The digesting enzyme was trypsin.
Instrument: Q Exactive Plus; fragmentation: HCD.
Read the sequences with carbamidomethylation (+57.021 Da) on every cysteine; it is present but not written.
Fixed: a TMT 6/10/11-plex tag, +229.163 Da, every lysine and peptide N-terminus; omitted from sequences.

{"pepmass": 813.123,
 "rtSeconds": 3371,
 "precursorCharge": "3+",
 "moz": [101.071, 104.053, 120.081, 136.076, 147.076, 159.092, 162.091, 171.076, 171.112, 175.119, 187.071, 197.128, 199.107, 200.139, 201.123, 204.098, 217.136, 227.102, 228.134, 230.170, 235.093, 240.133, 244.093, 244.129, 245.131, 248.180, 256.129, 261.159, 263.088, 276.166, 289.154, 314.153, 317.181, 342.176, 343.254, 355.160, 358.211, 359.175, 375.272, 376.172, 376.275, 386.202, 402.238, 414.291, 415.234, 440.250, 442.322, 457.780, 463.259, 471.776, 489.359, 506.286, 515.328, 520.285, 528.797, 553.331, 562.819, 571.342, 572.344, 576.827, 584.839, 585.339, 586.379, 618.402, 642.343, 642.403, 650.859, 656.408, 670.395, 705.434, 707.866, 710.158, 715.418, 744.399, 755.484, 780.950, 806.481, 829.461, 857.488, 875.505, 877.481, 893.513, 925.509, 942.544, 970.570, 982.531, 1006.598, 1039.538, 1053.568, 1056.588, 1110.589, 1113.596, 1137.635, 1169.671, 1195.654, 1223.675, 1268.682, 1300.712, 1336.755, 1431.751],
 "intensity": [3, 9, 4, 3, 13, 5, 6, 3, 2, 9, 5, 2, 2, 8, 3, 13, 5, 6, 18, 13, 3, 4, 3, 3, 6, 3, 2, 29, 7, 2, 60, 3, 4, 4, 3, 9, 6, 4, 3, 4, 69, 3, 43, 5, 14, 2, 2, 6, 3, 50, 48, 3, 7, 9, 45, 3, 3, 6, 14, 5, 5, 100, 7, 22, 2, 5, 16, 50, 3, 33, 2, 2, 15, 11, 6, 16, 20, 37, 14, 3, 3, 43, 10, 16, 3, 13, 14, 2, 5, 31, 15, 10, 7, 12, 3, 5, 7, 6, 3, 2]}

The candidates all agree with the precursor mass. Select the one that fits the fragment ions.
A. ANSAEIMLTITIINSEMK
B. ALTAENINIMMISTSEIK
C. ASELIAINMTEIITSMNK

B, ALTAENINIMMISTSEIK. Matched b and y fragment ions: 1 for A, 18 for B and 1 for C.

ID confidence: secure
Matched peaks:
y1: 376.28
y2: 489.36
y6: 893.51
b6: 829.46
y4: 705.43
b8: 1056.59
y3: 618.40
y5: 806.48
b7: 942.54
b5: 715.42
y7: 1006.60
intact tag: 230.17
b9: 1169.67
Imm-M: 104.05
y8: 1137.64
y9: 1268.68
b4: 586.38
b10: 1300.71
b2: 414.29
int NIM: 359.18
int NIN: 342.18
int IMM: 376.17
y6-H2O: 875.51
b11: 1431.75